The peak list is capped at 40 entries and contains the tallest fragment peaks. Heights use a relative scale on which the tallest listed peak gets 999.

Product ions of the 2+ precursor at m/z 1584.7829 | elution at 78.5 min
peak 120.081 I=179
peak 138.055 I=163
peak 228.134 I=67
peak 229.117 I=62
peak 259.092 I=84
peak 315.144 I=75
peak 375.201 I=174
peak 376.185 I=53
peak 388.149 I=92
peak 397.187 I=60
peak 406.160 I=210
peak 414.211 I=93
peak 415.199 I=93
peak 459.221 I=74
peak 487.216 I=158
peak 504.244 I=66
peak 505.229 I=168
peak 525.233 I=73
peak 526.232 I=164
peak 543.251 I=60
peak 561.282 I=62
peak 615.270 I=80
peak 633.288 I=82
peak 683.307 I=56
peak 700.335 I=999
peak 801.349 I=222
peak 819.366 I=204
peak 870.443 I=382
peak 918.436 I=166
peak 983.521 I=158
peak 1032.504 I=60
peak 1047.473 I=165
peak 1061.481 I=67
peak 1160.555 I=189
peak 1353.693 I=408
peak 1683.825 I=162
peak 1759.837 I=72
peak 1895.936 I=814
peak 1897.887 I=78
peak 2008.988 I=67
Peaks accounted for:
375.201 → y3
700.335 → y6
870.443 → y8
983.521 → y9
1353.693 → y12
1683.825 → y15
1895.936 → y17
2008.988 → y18
259.092 → b2
406.160 → b3
505.229 → b4
633.288 → b5
819.366 → b6
918.436 → b7
1047.473 → b8
1160.555 → b9
683.307 → y6-NH3
388.149 → b3-H2O
487.216 → b4-H2O
615.270 → b5-H2O
801.349 → b6-H2O
228.134 → internal VQ
229.117 → internal VE
315.144 → internal QW
376.185 → internal EFV
397.187 → internal WVE-H2O
414.211 → internal VQW
415.199 → internal WVE
504.244 → internal EFVQ
561.282 → internal FVQW
120.081 → Imm-F
Assignment: EEFVQWVELLPDTQTPSWLGLPNNAER
How sure: 99%
Alternative assignments: none
Mods: none; Elemental formula: C144H214N36O45; Theoretical neutral mass: 3167.5564 Da; Backbone bonds with an ion: 15 of 26; Taxon: Homo sapiens; Residues the ladder does not order: P11-D12, T13-T15, P16-W18, G20-L21, P22-N24, A25-R27

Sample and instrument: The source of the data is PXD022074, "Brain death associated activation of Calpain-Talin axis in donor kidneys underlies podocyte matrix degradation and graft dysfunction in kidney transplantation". The sample under study is from Homo sapiens. Sample details: run type: fraction series; material: kidney cortex biopsy, pooled; fraction: gel slice 03. The protease used was trypsin. The instrument was Q Exactive HF.